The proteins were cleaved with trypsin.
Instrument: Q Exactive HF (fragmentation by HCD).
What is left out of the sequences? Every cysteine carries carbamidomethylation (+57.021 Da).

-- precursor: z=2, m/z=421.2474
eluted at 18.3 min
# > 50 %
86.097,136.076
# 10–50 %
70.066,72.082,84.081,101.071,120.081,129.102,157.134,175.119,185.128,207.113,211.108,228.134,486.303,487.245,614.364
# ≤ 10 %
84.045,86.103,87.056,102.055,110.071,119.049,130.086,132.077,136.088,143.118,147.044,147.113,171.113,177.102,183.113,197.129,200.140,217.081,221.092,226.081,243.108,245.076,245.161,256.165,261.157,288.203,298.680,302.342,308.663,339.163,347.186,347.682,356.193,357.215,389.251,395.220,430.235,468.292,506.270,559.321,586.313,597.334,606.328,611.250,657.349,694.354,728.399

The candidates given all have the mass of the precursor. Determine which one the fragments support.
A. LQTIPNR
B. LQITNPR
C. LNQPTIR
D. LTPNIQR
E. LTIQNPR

C

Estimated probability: 99%
Fragment assignments: {"immonium P": 70.066, "immonium Q-NH3": 84.045, "immonium L/I": 86.097, "immonium N": 87.056, "immonium Q": 101.071, "y1": 175.119, "a2": 200.140, "b2-NH3": 211.108, "b2": 228.134, "y2": 288.203, "y5-H2O(2+)": 298.680, "b3-NH3": 339.163, "b3": 356.193, "y3": 389.251, "y4-H2O": 468.292, "y4": 486.303, "y5-NH3": 597.334, "y5": 614.364, "y6": 728.399}